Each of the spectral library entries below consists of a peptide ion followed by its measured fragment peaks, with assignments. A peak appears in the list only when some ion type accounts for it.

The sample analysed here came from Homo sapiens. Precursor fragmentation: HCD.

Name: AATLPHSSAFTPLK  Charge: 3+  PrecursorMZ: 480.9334
110.072 125 H immonium
115.087 894 a2
129.102 163 y1-H2O
130.086 132 y1-NH3
143.082 578 b2
147.113 275 y1
173.092 98 int AT
187.144 550 int TL-CO
197.128 125 int TL-H2O
207.125 107 int PH-CO
215.139 158 int TL
226.119 167 b3-H2O
235.119 984 int PH
244.129 162 b3
339.203 117 b4-H2O
357.250 547 y3
458.297 162 y4
485.261 112 y9-H2O++
494.268 234 y9++
533.788 417 y10-H2O++
534.283 191 y10-NH3++
542.793 999 y10++
605.368 140 y5
649.860 203 y12++
676.405 175 y6
763.435 256 y7
832.459 183 y8-H2O
850.467 776 y8
987.523 122 y9
1084.580 355 y10
Est. probability: 99%

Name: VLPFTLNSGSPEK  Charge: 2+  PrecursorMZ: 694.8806
120.082 66 F immonium
130.087 33 y1-NH3
147.114 73 y1
185.166 418 a2
187.146 229 int TL-CO
213.162 244 b2
215.140 54 int TL
217.135 477 int PF-CO
227.104 35 int PE
245.130 305 int PF
346.179 213 int PFT
373.209 325 y3
460.242 44 y4
517.268 45 y5
579.796 370 y11-H2O++
588.803 999 y11++
604.297 72 y6
718.341 381 y7
831.422 221 y8
914.465 60 y9-H2O
932.477 785 y9
1079.549 320 y10
1176.598 568 y11
Est. probability: 99%

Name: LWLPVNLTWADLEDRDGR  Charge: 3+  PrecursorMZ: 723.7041
159.092 113 W immonium
169.134 61 int PV-CO
175.119 35 y1
197.129 40 int PV
214.118 64 int VN
232.140 201 y2
272.176 264 a2
300.171 560 b2
311.172 74 int PVN
413.254 36 b3
424.256 32 int LPVN
503.269 67 y4
586.292 60 y15+++
667.305 56 y11++
780.873 130 y13++
830.410 86 y14++
860.431 69 y7
869.930 36 y15-H2O++
870.421 54 y15-NH3++
878.935 999 y15++
926.475 32 y16-H2O++
935.475 330 y16++
Est. probability: 99%

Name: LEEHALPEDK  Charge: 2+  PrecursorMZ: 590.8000
110.072 141 H immonium
129.103 397 y1-H2O
130.087 334 y1-NH3
147.114 481 y1
209.105 109 int HA
215.140 283 a2
227.104 84 int PE
243.135 185 b2
249.099 170 int EH-H2O
262.141 647 y2
267.110 139 int EH
320.137 104 int EHA-H2O
338.148 150 int EHA
342.132 220 int PED
405.214 160 y7++
451.235 92 int EHAL
460.730 145 y8-H2O++
470.225 141 y4-H2O
481.242 83 a4
488.238 999 y4
509.236 139 b4
552.280 150 a5
580.277 393 b5
601.323 215 y5
665.367 126 a6
672.361 293 y6
693.362 325 b6
809.420 129 y7
Est. probability: 99%